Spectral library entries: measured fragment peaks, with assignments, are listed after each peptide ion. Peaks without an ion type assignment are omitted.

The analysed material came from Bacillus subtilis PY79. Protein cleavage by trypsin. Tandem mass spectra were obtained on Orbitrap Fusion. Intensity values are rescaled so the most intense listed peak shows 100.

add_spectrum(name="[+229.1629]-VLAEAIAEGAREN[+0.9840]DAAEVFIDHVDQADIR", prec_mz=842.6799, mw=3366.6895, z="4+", x=[102.055, 110.072, 120.081, 175.119, 201.088, 225.099, 230.171, 253.094, 271.177, 288.204, 301.245, 329.240, 352.163, 442.325, 513.362, 602.328, 642.405, 713.443, 717.356, 816.424, 826.527, 897.563, 953.483, 1026.608, 1068.510, 1181.594, 1328.658, 1411.816, 1439.812, 1554.838, 1669.866, 1740.903, 1783.947, 1811.941, 1912.990, 1940.983, 2012.054, 2040.052, 2159.139, 2187.118, 2300.204, 2415.231, 2766.396, 3080.527], i=[5, 19, 16, 13, 3, 3, 20, 8, 4, 66, 8, 14, 4, 9, 6, 15, 14, 21, 20, 18, 11, 5, 24, 4, 19, 6, 4, 4, 5, 41, 32, 16, 5, 26, 27, 100, 12, 39, 7, 21, 3, 33, 6, 3], ann=["immonium E", "immonium H", "immonium F", "y1", "internal AE", "internal DH-CO", "cleaved tag", "internal DH", "y2-NH3", "y2", "a1", "b1", "internal DHV", "b2", "b3", "y5", "b4", "b5", "y6", "y7", "b6", "b7", "y8", "b8", "y9", "y10", "y11", "a12", "b12", "b13", "b14", "b15", "a16", "b16", "a17", "b17", "a18", "b18", "a19", "b19", "b20", "b21", "b24", "b27"])
Estimated confidence: near certain, 98%

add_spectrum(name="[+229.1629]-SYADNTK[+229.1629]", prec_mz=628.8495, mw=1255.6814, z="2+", x=[136.076, 230.171, 289.208, 317.203, 376.277, 452.272, 462.256, 477.324, 480.267, 523.309, 551.304, 574.341, 591.368, 666.331, 706.395, 760.408, 777.432, 780.374, 853.427, 881.421, 940.494], i=[4, 100, 13, 31, 35, 14, 3, 20, 24, 8, 17, 4, 51, 71, 20, 4, 23, 20, 9, 13, 19], ann=["immonium Y", "cleaved tag", "a1", "b1", "y1", "a2", "b2-H2O", "y2", "b2", "a3", "b3", "y3-NH3", "y3", "b4", "y4", "y5-NH3", "y5", "b5", "a6", "b6", "y6"])
Estimated confidence: near certain, 99%

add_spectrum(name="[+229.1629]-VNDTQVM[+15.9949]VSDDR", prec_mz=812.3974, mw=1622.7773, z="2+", x=[112.087, 175.119, 230.171, 273.120, 290.147, 301.245, 329.239, 388.148, 405.175, 415.287, 443.283, 459.185, 475.181, 492.206, 558.310, 574.247, 591.276, 631.361, 641.349, 659.359, 674.312, 759.422, 769.407, 773.379, 780.400, 787.418, 858.491, 886.486, 969.523, 1002.489, 1117.515, 1231.560, 1232.563], i=[4, 72, 94, 15, 100, 31, 26, 5, 4, 6, 15, 6, 6, 6, 67, 4, 8, 5, 5, 25, 8, 13, 5, 6, 4, 64, 30, 28, 5, 30, 4, 9, 11], ann=["immonium R-NH3", "y1", "cleaved tag", "y2-NH3", "y2", "a1", "b1", "y3-NH3", "y3", "a2", "b2", "internal NDTQ", "y4-NH3", "y4", "b3", "y5-NH3", "y5", "a4", "b4-H2O", "b4", "y6-CH4SO", "a5", "b5-H2O", "y7-CH4SO", "precursor-CH4SO^2+", "b5", "a6", "b6", "b7-CH4SO", "y9-CH4SO", "y10-CH4SO", "y11-CH4SO", "y11-CH4SO iso1"])
Estimated confidence: near certain, 99%